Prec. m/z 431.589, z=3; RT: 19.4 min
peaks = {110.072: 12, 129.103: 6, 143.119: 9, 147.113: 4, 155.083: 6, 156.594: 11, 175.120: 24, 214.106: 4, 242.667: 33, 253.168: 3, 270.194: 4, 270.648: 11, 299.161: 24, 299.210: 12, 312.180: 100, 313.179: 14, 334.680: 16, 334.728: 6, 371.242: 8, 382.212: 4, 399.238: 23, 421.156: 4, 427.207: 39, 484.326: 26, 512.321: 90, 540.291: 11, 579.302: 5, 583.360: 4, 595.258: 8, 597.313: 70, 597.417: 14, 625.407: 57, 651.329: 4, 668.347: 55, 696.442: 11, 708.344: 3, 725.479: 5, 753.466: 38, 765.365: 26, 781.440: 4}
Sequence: LREILAGLDHR
ID confidence: secure
Not ruled out: none in contention
PTMs: none
Formula: C56H97N19O16
Calculated mass: 1291.7361 Da
Share of listed intensity explained: 81%
Bond coverage: 9 of 10
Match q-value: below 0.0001
Precursor neutral mass: 1291.745 Da
Order taken from the database: L1-R2
Fragment matches:
Imm-H: 110.07
y2++: 156.59
y1+: 175.12
y3++: 214.11
b2-NH3+: 253.17
b2+: 270.19
y4++: 270.65
y5++: 299.16
y2+: 312.18
y6++: 334.68
a3+: 371.24
b3-NH3+: 382.21
b3+: 399.24
y3+: 427.21
a4+: 484.33
b4+: 512.32
y4+: 540.29
y5-H2O+: 579.30
y5+: 597.31
b5+: 625.41
y6-NH3+: 651.33
y6+: 668.35
b6+: 696.44
b7+: 753.47
y7+: 781.44

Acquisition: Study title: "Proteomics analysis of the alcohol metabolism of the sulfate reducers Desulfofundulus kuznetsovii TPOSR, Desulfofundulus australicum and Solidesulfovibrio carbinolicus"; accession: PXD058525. Conditions of this sample: material: cells; genotype: wild type; treatment: electron donor: ethanol; dose: 20 mM; medium: sulfate basal medium with cobalt and vitamin B12; time: mid-exponential phase. Digestion protease: trypsin. Fragmentation: HCD; instrument: Orbitrap Exploris 480.